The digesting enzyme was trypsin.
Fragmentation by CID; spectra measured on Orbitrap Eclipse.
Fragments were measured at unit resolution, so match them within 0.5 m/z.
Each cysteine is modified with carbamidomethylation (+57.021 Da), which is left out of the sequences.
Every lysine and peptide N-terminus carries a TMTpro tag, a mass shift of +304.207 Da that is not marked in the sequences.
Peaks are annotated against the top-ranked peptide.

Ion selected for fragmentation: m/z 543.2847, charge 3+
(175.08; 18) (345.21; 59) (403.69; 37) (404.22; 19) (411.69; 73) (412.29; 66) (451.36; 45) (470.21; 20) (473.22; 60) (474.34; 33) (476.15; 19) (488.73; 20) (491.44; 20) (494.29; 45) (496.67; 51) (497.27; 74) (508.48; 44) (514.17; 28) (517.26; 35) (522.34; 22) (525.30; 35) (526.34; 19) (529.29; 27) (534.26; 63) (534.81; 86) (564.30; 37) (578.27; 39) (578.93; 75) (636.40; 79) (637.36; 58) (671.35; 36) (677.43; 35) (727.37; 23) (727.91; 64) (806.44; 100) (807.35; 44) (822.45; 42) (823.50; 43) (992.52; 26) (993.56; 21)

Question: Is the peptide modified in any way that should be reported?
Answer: No.

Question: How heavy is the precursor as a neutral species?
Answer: First m/z − 1.00728, then × 3: 1626.832 Da.

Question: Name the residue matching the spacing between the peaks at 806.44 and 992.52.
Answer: The difference is 186.08, which corresponds to tryptophan (W), residue mass 186.08.

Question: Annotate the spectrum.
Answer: 175.08 is y1, 345.21 is y3, 473.22 is y4, 636.40 is y5, 822.45 is y6, 411.69 is y6 2+, 476.15 is y7 2+, 564.30 is b3, 677.43 is b4, 806.44 is b5, 403.69 is b5 2+, 992.52 is b6, 496.67 is b6 2+, 578.27 is b7 2+, 727.37 is b10 2+, 807.35 is b5 iso1, 993.56 is b6 iso1

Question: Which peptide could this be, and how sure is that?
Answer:
1. GSDLEWYQGIR - almost certain, 99%

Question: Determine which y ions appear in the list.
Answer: y1, y3, y4, y5, y6 and y7.

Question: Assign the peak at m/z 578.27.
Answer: m/z 578.27 is assigned as b7 2+, that is, the first 7 residues (GSDLEWY), charge 2+.

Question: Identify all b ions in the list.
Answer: b3, b4, b5, b6, b7 and b10.

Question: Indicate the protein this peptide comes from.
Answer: NAD-specific glutamate dehydrogenase, large form (KY5_3163c, A0A291Q8Z4), residues 1482 to 1492.